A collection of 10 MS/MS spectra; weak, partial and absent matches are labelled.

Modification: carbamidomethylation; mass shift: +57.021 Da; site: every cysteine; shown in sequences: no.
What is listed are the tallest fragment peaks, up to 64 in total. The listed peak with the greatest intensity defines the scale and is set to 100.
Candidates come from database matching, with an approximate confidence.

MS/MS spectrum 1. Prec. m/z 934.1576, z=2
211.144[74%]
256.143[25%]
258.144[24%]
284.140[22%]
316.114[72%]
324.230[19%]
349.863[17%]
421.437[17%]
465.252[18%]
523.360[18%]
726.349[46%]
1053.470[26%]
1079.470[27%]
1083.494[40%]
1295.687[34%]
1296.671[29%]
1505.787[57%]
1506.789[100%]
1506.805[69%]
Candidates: unidentified
Observed mass: 1866.301 Da

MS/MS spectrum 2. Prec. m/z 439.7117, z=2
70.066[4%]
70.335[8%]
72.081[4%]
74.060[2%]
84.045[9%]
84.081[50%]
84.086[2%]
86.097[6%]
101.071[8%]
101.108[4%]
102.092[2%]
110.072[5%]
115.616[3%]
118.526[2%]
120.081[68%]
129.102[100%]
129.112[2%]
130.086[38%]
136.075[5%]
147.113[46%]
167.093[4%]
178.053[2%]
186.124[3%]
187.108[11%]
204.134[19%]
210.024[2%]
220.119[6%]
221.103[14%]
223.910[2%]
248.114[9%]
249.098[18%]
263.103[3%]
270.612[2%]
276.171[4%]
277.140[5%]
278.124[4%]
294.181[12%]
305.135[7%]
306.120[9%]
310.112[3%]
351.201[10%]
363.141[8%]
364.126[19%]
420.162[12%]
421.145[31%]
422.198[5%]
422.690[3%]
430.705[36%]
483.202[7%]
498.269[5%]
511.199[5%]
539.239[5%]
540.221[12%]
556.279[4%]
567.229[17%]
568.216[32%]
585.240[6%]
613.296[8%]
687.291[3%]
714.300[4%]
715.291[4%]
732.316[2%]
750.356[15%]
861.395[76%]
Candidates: not identified
Observed mass: 877.409 Da

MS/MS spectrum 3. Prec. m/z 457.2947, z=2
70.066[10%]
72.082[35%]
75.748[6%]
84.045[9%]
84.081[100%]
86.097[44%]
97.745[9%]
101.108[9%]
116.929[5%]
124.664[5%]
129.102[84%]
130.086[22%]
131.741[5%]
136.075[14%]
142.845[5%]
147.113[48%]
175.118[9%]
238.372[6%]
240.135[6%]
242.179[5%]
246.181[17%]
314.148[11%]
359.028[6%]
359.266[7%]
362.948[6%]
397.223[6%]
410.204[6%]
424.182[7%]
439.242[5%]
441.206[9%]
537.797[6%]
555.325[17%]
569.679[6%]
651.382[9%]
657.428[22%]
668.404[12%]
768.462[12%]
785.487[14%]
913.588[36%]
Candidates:
1) KQGQILVK: good, 95%
PTMs: none
Observed mass: 912.575 Da
Residues whose order the peaks leave open: G3-I5
Peaks accounted for: 72.08 is V immonium, 84.05 is Q-NH3 immonium, 84.08 is K-NH3 immonium, 86.10 is L/I immonium, 101.11 is a1+, 129.10 is y1-H2O+, 130.09 is y1-NH3+, 147.11 is y1+, 240.14 is b2-NH3+, 246.18 is y2+, 314.15 is internal QGQ, 359.27 is y3+, 555.33 is b5+, 651.38 is b6-NH3+, 657.43 is y6+, 668.40 is b6+, 768.46 is y7-NH3+, 785.49 is y7+

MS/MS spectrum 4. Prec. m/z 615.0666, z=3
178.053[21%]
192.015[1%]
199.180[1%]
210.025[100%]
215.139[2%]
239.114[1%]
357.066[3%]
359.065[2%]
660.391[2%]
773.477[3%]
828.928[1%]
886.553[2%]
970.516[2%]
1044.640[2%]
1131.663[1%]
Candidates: no peptide assigned
Observed mass: 1842.178 Da

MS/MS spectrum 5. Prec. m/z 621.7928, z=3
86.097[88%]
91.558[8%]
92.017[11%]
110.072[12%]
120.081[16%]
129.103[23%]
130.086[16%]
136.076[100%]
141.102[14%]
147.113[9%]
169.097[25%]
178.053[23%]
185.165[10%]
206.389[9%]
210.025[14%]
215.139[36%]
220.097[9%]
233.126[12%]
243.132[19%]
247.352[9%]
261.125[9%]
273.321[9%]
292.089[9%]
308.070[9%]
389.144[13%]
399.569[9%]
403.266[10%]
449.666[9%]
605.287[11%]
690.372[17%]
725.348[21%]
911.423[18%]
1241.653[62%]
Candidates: unknown
Observed mass: 1862.357 Da

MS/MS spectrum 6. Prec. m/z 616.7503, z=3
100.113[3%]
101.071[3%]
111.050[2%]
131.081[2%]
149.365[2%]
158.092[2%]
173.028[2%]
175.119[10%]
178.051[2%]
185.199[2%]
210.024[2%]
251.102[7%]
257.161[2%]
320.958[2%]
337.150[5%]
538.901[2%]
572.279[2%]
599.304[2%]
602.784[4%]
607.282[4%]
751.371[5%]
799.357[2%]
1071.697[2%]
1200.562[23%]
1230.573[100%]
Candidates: not identified
Observed mass: 1847.229 Da

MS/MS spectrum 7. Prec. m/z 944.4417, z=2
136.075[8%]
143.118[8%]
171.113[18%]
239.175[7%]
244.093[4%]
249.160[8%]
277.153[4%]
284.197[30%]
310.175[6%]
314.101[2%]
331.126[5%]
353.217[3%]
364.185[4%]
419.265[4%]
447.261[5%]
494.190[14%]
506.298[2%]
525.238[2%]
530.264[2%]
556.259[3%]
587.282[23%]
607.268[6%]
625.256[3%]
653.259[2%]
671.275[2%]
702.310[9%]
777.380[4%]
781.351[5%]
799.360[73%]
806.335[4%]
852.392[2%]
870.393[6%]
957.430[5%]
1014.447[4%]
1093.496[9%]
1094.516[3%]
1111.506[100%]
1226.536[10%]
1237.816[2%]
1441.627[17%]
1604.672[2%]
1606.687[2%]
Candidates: none found
Observed mass: 1886.869 Da

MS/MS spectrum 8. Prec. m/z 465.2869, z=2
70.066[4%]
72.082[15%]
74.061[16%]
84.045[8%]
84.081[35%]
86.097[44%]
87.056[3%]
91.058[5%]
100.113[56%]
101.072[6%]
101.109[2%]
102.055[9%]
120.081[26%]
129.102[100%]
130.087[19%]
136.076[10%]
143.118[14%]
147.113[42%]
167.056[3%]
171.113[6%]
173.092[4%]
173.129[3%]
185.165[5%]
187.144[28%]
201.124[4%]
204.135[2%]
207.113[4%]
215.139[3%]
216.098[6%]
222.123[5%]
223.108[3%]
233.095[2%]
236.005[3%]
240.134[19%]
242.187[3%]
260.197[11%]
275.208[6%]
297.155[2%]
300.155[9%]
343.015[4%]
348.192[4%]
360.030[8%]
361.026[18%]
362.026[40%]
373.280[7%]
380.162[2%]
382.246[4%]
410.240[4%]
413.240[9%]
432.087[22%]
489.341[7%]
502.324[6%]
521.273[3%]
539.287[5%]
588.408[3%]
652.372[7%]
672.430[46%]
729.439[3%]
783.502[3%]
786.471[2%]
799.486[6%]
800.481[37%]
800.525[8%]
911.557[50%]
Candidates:
1) EKGLELLK: firm, 98%
PTMs: none
Protein: Predicted pyrophosphatase or phosphodiesterase, AlkP superfamily (SAMN05444388_102662, A0A1M5JRF8)
Observed mass: 928.559 Da
Residues whose order the peaks leave open: G3-L4
Peaks accounted for: 84.05 is E-H2O immonium, 84.08 is K-NH3 immonium, 86.10 is L/I immonium, 101.11 is K immonium, 102.06 is a1+, 129.10 is y1-H2O+, 130.09 is y1-NH3+, 147.11 is y1+, 240.13 is b2-H2O+, 242.19 is y2-H2O+, 260.20 is y2+, 297.16 is b3-H2O+, 300.16 is internal GLE, 373.28 is y3+, 410.24 is b4-H2O+, 413.24 is internal GLEL, 502.32 is y4+, 539.29 is b5-H2O+, 652.37 is b6-H2O+, 672.43 is y6+, 783.50 is y7-NH3+, 800.53 is y7+

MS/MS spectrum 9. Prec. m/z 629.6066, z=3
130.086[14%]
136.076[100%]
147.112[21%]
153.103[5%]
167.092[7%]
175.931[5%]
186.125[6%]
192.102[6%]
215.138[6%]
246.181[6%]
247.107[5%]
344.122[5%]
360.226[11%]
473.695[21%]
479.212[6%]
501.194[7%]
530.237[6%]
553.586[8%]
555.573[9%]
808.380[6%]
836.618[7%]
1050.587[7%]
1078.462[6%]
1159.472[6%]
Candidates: unknown
Observed mass: 1885.798 Da

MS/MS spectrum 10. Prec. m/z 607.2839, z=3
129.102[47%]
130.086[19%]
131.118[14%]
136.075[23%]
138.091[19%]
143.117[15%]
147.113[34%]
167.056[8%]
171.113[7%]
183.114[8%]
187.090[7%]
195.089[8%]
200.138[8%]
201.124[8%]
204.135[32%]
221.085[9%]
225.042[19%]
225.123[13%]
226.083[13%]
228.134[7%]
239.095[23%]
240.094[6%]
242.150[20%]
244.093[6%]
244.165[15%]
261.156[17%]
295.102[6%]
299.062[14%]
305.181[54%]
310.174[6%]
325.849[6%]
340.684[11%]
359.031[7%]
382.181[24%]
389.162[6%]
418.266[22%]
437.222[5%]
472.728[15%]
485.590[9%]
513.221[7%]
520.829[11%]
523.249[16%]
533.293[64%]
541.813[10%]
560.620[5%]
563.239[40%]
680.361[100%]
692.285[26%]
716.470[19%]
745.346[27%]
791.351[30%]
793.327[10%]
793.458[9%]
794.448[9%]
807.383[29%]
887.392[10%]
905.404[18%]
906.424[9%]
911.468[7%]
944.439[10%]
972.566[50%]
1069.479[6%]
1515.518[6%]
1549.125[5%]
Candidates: unassigned
Observed mass: 1818.830 Da

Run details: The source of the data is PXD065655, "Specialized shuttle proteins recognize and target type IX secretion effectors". Species: Flavobacterium johnsoniae. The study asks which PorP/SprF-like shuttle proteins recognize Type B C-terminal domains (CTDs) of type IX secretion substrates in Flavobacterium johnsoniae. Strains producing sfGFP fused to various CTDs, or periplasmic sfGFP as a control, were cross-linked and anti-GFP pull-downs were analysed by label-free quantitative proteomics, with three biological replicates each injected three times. The peptides result from digestion with trypsin. Which instrument? Q Exactive Plus. The peak lists were processed by MaxQuant, which moves fragments of known charge to their 1+ m/z.